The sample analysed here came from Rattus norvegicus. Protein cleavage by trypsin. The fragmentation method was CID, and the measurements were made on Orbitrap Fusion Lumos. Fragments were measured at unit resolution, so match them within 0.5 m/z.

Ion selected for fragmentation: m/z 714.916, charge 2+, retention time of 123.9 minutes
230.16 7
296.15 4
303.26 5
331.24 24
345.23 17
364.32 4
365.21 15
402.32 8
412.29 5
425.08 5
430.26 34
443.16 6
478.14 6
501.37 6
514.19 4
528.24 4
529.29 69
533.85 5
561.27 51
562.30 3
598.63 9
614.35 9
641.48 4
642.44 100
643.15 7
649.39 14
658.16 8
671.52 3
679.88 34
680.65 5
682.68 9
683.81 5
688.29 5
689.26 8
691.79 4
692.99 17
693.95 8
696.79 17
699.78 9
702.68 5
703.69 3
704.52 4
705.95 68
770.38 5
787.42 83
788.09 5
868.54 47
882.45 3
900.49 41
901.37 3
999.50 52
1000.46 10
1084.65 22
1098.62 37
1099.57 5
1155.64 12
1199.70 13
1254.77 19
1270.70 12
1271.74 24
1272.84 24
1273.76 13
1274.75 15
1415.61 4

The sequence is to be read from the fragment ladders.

The precursor appears at m/z 714.916 with charge 2+; its neutral mass is 1427.817 Da.

y series | from C-terminus | start H2O + H+ (19.018):
y ion 345.23: +326.21 = perhaps Y + Y
y ion 561.27: +216.04 = maybe D + T, or E + S; order not shown
y ion 787.42: +226.15 = maybe E + P, or L/I + L/I; order not shown
y ion 900.49: +113.07 = L/I
y ion 999.50: +99.01 = V
y ion 1098.62: +99.12 = V
Last y ion to whole peptide (MH+): 330.20 = T with the terminal +229.16

b ladder, starting at 1.007 for a proton, read from the N-terminus:
b1 331.24: +330.23 = T with the terminal +229.16
b2 430.26: +99.02 = V
b3 529.29: +99.03 = V
b4 642.44: +113.15 = L/I
b6 868.54: +226.10 = maybe E + P, or L/I + L/I; order not shown
b8 1084.65: +216.11 = maybe D + T, or E + S; order not shown
b9 1155.64: +70.99 = A
b10 1254.77: +99.13 = V
Last b ion to MH+ minus water: 156.04 = R

That gives [TMT6plex]-TVVL[226.10][216.11]AVR; these steps do not settle the rest. Each L may be isoleucine.

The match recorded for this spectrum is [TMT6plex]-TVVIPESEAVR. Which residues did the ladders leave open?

226.10 = PE (calculated 226.095)
216.11 = SE (calculated 216.075)
Whole peptide: calculated 1427.819 Da, measured 1427.817.

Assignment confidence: firm
Peak labels:
642.44 → b4
787.42 → y7
529.29 → b3
705.95 → precursor-H2O++
999.50 → y9
561.27 → y5
868.54 → b6
900.49 → y8
1098.62 → y10
430.26 → b2
331.24 → b1
1084.65 → b8
1254.77 → b10
345.23 → y3
1155.64 → b9
1000.46 → y9 M+1
614.35 → a4
402.32 → a2
501.37 → a3
770.38 → y7-NH3
303.26 → a1
1099.57 → y10 M+1
412.29 → b2-H2O
562.30 → y5 M+1
901.37 → y8 M+1
882.45 → y8-H2O